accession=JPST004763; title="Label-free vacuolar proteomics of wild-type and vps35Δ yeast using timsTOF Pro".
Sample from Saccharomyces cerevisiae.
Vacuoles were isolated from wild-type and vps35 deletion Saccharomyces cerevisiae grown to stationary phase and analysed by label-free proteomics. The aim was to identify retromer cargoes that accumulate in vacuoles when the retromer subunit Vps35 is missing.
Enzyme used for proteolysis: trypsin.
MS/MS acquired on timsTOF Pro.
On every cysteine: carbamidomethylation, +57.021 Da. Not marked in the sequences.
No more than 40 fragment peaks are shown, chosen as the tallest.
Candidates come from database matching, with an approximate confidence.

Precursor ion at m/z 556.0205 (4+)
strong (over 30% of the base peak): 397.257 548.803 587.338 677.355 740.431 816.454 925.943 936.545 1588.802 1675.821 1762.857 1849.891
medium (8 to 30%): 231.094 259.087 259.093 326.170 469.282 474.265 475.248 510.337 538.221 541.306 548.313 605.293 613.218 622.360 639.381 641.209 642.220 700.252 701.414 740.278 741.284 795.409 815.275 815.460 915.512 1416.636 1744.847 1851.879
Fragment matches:
231.094 → a2+
259.093 → b2+
397.257 → y3+
510.337 → y4+
622.360 → y11++
639.381 → y5+
677.355 → internal PVTEIH
740.431 → y6+
936.545 → y8+
1588.802 → y14+
1675.821 → y15+
1744.847 → y16-H2O+
1762.857 → y16+
1849.891 → y17+
Putative peptide: EEISSSDDDAHVPVTEIHLK [0.99]
Mods: none; Chemical formula: C94H149N25O37; Calculated mass: 2220.0546 Da; Bond coverage: 11 of 19; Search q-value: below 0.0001; Protein match: CTP-dependent diacylglycerol kinase 1 (DGK1, Q12382); Residues: 41-60; Species: Saccharomyces cerevisiae; Precursor neutral mass: 2220.053 Da; Residues whose order the peaks leave open: A10-V12, P13-V14, H18-K20